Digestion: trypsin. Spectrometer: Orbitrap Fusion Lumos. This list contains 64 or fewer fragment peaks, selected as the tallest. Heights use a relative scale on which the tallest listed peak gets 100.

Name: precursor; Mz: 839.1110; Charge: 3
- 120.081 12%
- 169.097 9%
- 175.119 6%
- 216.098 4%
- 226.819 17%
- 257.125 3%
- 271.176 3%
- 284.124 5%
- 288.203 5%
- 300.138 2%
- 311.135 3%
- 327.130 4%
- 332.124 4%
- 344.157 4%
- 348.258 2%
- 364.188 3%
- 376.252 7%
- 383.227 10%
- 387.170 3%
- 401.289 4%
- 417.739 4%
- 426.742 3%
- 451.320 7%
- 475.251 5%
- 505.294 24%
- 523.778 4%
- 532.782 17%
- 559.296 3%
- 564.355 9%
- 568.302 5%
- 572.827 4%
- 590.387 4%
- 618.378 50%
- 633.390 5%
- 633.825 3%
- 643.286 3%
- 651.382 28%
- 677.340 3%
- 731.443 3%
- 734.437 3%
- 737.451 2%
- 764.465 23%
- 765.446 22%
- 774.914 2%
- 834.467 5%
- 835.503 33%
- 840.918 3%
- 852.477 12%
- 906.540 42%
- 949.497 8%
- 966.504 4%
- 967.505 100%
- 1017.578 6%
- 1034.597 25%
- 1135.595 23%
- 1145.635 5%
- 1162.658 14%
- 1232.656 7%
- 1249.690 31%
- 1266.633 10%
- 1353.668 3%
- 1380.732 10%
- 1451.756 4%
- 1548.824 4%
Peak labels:
ion	m/z
F immonium	120.08
internal PA	169.10
y1	175.12
internal SQ	216.10
internal QQ	257.13
y2-NH3	271.18
internal DPA	284.12
y2	288.20
internal PAM	300.14
internal SQQ	344.16
a1	348.26
internal LSY	364.19
b1	376.25
internal PAMS	387.17
y3	401.29
b2	505.29
y4	564.36
y10-H2O(2+)	572.83
a3	590.39
b3	618.38
internal PAMSQQ	643.29
y5	651.38
a4	737.45
y6	764.47
b4	765.45
y14(2+)	774.91
b5-H2O	834.47
y7	835.50
b5	852.48
y8	906.54
b6-H2O	949.50
b6	967.51
y9-NH3	1017.58
y9	1034.60
b8	1135.60
y10-NH3	1145.64
y10	1162.66
y11-NH3	1232.66
y11	1249.69
b9	1266.63
b10	1353.67
y12	1380.73
y13	1451.76
y14	1548.82
ID: (tmtpro)-AEIFSDPAMSQQAALSYLLR
Posterior probability: 0.99
Molecular formula: C106[13C]7H180N26[15N]2O34S
Precursor mass error: -0.1 ppm
Bonds covered: 19 of 19
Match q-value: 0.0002